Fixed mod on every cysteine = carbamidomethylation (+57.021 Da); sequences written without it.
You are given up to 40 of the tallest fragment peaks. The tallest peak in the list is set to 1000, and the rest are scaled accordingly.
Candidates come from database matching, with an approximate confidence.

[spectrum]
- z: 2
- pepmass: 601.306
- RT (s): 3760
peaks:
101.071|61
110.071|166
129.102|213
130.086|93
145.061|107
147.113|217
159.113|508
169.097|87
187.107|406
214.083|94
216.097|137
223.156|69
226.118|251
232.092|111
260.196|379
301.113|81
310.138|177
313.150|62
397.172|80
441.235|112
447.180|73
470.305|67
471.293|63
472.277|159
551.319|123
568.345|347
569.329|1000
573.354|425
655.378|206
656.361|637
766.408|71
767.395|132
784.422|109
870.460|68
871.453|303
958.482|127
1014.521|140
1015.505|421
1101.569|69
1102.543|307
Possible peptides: {"VSGSSQSPPN(+0.98)LK": "99%"}
Modifications: deamidation on N10 | Molecular formula: C50H84N14O20 | Calculated mass: 1200.5986 Da | Bonds covered: 10 of 11 | Taxon: Homo sapiens
Labelled peaks:
101.071,Q immonium
129.102,y1-H2O
130.086,y1-NH3
145.061,int SG
147.113,y1
159.113,a2
169.097,b2-H2O
187.107,b2
214.083,int SGS-H2O
216.097,int SQ
226.118,b3-H2O
232.092,int SGS
260.196,y2
310.138,int PPN(+0.98)
313.150,b4-H2O
397.172,int SPPN(+0.98)
472.277,y4
569.329,y5
656.361,y6
766.408,y7-H2O
767.395,y7-NH3
784.422,y7
871.453,y8
958.482,y9
1015.505,y10
1102.543,y11

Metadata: Sample species: Homo sapiens. Sample conditions: material: ejaculated spermatozoa. Enzyme: trypsin. Tandem mass spectra were obtained by HCD.